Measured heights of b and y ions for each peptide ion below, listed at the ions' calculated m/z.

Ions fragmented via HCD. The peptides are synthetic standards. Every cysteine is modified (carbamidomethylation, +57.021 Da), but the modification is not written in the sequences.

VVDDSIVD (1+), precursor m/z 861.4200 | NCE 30
'199.144' '66' "b2+"
'233.113' '20' "y2+"
'314.171' '36' "b3+"
'429.198' '47' "b4+"
'516.230' '100' "b5+"
'629.314' '54' "b6+"
'728.383' '9' "b7+"

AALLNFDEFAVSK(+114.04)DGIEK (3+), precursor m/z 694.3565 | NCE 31
'143.081' '23' "b2+"
'147.113' '17' "y1+"
'256.166' '57' "b3+"
'276.155' '10' "y2+"
'369.250' '5' "b4+"
'445.733' '9' "y7++"
'446.261' '21' "y4+"
'483.293' '3' "b5+"
'495.267' '6' "y8++"
'530.785' '3' "y9++"
'561.288' '20' "y5+"
'604.320' '7' "y10++"
'726.354' '11' "y12++"
'745.388' '3' "b7+"
'799.888' '18' "y13++"
'803.426' '19' "y6+"
'856.910' '33' "y14++"
'874.430' '7' "b8+"
'890.458' '100' "y7+"
'913.452' '26' "y15++"
'969.994' '6' "y16++"
'989.526' '46' "y8+"
'1021.499' '4' "b9+"
'1060.563' '43' "y9+"
'1207.632' '20' "y10+"
'1336.674' '8' "y11+"
'1451.701' '11' "y12+"

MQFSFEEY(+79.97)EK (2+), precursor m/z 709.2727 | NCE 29
'147.113' '16' "y1+"
'260.106' '57' "b2+"
'407.175' '16' "b3+"
'519.185' '5' "y3+"
'648.228' '7' "y4+"
'777.270' '10' "y5+"
'924.339' '22' "y6+"
'1011.371' '44' "y7+"
'1158.439' '100' "y8+"

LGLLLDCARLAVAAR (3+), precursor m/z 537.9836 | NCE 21
'171.113' '7' "b2+"
'284.197' '25' "b3+"
'378.746' '1' "y7++"
'397.281' '13' "b4+"
'414.264' '1' "y8++"
'416.262' '2' "y4+"
'487.299' '2' "y5+"
'494.279' '6' "y9++"
'506.784' '2' "b9++"
'510.365' '5' "b5+"
'551.793' '44' "y10++"
'563.326' '2' "b10++"
'598.845' '2' "b11++"
'600.383' '2' "y6+"
'608.335' '100' "y11++"
'664.877' '70' "y12++"
'721.419' '17' "y13++"
'749.930' '36' "y14++"

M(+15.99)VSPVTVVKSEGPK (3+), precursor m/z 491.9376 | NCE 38
'147.113' '24' "y1+"
'244.166' '20' "y2+"
'247.111' '28' "b2+"
'301.187' '62' "y3+"
'323.182' '4' "y6++"
'334.143' '12' "b3+"
'372.716' '12' "y7++"
'430.230' '13' "y4+"
'472.774' '29' "y9++"
'517.262' '92' "y5+"
'522.308' '11' "y10++"
'570.835' '24' "y11++"
'614.351' '11' "y12++"
'631.312' '3' "b6+"
'645.357' '92' "y6+"
'744.425' '100' "y7+"
'843.493' '48' "y8+"
'944.541' '92' "y9+"
'1043.609' '22' "y10+"

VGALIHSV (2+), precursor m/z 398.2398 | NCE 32
'118.086' '55' "y1+"
'157.097' '44' "b2+"
'205.118' '16' "y2+"
'228.134' '21' "b3+"
'342.177' '100' "y3+"
'455.261' '15' "y4+"
'568.345' '11' "y5+"
'639.382' '12' "y6+"
'696.404' '44' "y7+"

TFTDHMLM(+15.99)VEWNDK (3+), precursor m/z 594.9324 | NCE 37
'147.113' '87' "y1+"
'249.123' '37' "b2+"
'262.140' '69' "y2+"
'376.183' '71' "y3+"
'562.262' '100' "y4+"
'602.257' '12' "b5+"
'691.305' '54' "y5+"
'733.297' '23' "b6+"
'767.837' '10' "y12++"
'790.373' '50' "y6+"
'846.381' '24' "b7+"
'937.408' '14' "y7+"
'1050.492' '20' "y8+"
'1181.533' '8' "y9+"

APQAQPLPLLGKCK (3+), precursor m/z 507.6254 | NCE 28
'147.113' '3' "y1+"
'169.097' '11' "b2+"
'297.156' '29' "b3+"
'303.176' '6' "y5++"
'307.143' '7' "y2+"
'368.193' '6' "b4+"
'408.244' '60' "y7++"
'435.238' '3' "y3+"
'464.786' '1' "y8++"
'492.260' '34' "y4+"
'496.251' '90' "b5+"
'513.312' '34' "y9++"
'577.342' '2' "y10++"
'593.304' '22' "b6+"
'605.344' '30' "y5+"
'612.860' '17' "y11++"
'676.890' '17' "y12++"
'706.388' '22' "b7+"
'718.428' '11' "y6+"
'725.416' '5' "y13++"
'815.481' '100' "y7+"
'916.525' '7' "b9+"
'928.565' '1' "y8+"
'1025.618' '12' "y9+"

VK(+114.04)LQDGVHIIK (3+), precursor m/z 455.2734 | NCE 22
'147.113' '31' "y1+"
'255.674' '31' "y4++"
'260.197' '14' "y2+"
'292.182' '5' "b4++"
'305.208' '5' "y5++"
'333.719' '94' "y6++"
'342.214' '32' "b2+"
'349.695' '9' "b5++"
'373.281' '11' "y3+"
'378.206' '4' "b6++"
'391.232' '10' "y7++"
'496.270' '34' "b8++"
'510.340' '50' "y4+"
'511.803' '100' "y9++"
'552.812' '53' "b9++"
'583.356' '6' "b4+"
'609.354' '47' "b10++"
'632.872' '52' "y10++"
'666.430' '14' "y6+"
'698.383' '40' "b5+"
'755.405' '26' "b6+"
'781.457' '36' "y7+"
'854.473' '14' "b7+"
'909.515' '5' "y8+"

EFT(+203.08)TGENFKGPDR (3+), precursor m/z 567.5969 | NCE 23
'175.119' '33' "y1+"
'277.118' '23' "b2+"
'387.199' '10' "y3+"
'417.217' '2' "y7++"
'444.220' '67' "y4+"
'481.738' '9' "y8++"
'510.249' '81' "y9++"
'560.773' '100' "y10++"
'572.315' '13' "y5+"
'712.836' '4' "y11++"
'719.383' '11' "y6+"
'833.426' '20' "y7+"
'962.469' '8' "y8+"
'1019.490' '29' "y9+"
'1120.538' '17' "y10+"